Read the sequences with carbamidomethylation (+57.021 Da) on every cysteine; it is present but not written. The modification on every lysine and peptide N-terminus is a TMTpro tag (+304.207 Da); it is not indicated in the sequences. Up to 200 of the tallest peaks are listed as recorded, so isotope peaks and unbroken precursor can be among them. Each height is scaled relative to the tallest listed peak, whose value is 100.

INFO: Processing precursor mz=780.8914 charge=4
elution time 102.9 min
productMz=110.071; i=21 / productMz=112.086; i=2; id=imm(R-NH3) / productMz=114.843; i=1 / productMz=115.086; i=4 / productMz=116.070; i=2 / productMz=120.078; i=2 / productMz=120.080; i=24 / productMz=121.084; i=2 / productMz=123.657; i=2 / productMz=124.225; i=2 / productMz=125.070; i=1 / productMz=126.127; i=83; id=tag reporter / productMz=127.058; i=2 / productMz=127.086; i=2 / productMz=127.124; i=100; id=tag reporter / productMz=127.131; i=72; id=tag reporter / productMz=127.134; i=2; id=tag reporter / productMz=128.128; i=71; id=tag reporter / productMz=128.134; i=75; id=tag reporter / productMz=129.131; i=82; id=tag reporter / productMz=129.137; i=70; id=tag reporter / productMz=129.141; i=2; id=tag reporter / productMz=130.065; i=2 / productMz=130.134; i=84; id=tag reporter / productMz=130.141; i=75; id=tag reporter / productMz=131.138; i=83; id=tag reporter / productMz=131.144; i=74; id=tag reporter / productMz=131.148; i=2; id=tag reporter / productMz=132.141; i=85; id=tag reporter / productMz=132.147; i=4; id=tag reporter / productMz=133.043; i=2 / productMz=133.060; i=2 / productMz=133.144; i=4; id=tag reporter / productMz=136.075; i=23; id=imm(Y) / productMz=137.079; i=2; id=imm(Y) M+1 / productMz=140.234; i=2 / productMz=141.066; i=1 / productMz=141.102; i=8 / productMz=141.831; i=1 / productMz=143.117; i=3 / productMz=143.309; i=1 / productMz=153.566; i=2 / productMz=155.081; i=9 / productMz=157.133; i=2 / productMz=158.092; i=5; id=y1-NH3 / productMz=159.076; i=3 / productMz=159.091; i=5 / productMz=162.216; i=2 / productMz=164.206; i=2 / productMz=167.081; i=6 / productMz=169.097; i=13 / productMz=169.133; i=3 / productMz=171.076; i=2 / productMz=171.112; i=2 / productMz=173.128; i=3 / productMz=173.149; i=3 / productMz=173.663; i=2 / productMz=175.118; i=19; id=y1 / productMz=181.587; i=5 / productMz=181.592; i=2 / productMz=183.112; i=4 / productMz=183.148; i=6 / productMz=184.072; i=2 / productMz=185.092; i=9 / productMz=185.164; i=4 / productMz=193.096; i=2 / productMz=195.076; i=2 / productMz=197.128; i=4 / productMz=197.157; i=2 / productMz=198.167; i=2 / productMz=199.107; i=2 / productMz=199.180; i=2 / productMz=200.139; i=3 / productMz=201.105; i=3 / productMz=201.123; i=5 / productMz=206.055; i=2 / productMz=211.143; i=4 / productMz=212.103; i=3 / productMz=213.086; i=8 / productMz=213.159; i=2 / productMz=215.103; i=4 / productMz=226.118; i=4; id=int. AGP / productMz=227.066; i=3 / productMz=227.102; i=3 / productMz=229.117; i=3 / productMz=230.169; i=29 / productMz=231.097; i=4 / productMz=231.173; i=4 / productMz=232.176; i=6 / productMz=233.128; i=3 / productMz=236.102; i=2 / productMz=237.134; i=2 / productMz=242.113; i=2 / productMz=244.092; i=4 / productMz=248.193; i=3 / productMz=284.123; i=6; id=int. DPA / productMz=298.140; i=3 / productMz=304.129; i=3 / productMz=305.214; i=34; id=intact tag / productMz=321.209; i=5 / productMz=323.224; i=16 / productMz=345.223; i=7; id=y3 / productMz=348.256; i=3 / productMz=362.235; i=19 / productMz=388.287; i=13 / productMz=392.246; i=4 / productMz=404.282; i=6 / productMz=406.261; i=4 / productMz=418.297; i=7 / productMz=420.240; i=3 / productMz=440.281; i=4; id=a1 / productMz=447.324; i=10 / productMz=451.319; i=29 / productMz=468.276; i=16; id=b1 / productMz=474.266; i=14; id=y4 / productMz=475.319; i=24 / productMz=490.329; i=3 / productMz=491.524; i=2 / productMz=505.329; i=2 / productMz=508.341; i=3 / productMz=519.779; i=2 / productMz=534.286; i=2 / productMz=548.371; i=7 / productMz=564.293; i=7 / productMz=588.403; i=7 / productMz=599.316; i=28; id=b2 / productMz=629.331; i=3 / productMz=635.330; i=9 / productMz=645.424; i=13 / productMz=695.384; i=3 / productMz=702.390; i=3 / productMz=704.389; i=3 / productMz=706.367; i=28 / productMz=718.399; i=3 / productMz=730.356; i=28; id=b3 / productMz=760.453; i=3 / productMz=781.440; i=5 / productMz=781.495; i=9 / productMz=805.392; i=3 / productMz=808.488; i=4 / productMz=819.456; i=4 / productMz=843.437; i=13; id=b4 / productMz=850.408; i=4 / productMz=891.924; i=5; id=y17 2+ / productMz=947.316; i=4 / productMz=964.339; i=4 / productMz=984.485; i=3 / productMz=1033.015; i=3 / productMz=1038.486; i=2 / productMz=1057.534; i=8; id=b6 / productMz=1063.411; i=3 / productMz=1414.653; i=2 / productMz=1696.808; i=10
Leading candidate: YMMIVDPAISSAGPAGSYRPYDEGLR
Conf.: probable
Not ruled out: none
Elemental formula: C132[13C]7H215N33[15N]2O42S2
Precursor mass error: -0.5 ppm
Bonds covered: 9 of 25
Organism: Mus musculus
Residues whose order the peaks leave open: V5-D6, P7-I9, S10-D22, G24-L25

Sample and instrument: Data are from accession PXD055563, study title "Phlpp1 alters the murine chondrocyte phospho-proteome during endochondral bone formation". The biological material was derived from Mus musculus. Sample details: material: chondrocytes; extract: total protein (unenriched); fraction: 10. Enzymatic digestion was performed using trypsin. Tandem mass spectra were obtained on Orbitrap Fusion Lumos.